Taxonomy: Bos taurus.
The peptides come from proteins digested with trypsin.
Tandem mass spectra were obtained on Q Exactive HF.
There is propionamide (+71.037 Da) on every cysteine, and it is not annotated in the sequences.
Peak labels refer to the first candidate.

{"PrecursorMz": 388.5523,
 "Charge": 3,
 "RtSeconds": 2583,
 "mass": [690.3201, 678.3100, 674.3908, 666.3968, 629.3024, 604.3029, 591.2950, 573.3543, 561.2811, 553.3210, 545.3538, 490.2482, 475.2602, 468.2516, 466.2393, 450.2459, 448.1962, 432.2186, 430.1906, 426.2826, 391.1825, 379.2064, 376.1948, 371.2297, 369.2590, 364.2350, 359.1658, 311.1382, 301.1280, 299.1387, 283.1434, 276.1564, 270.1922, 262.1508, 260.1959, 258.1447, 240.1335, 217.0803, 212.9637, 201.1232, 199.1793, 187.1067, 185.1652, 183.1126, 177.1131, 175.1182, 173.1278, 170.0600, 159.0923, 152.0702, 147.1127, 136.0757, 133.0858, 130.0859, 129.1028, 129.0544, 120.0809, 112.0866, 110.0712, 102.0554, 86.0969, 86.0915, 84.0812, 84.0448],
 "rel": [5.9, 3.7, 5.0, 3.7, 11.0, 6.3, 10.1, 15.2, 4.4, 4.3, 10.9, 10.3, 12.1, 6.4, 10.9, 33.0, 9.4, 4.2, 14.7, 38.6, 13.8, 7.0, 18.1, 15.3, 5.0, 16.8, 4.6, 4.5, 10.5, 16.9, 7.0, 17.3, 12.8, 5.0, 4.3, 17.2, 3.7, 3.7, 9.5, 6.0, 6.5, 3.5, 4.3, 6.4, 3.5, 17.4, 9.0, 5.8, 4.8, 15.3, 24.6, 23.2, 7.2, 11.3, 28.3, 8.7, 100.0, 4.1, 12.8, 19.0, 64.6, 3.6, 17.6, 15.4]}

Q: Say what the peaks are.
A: y1 +K (147.1127), y2 +E (276.1564), y3 +D (391.1825), y4 +V (490.2482), y5 +T (591.2950), b2 +RL (270.1922), b3 +V (369.2590), b4 +G (426.2826), b5 +F (573.3543), b6 +T (674.3908), y1-H2O (129.1028), y1-NH3 (130.0859), y2-H2O (258.1447), a5 (545.3538), internal TV-CO (173.1278), internal TV-H2O (183.1126), internal TV (201.1232), imm. E-H2O (84.0448), imm. K-NH3 (84.0812), imm. L/I (86.0969), imm. E (102.0554), imm. R-NH3 (112.0866), imm. F (120.0809)

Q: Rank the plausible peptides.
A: RLVGFTVDEK
Reliability: 99%
Also possible: none

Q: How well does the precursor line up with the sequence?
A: From the calculated m/z, 388.5522, an error of +0.4 ppm follows.

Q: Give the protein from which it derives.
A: Sarcosine dehydrogenase (SARDH, E1BB28), residues 825 to 834.

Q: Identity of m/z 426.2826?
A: m/z: 426.2826 | Ion: b4 | Description: the first 4 residues (RLVG), charge 1+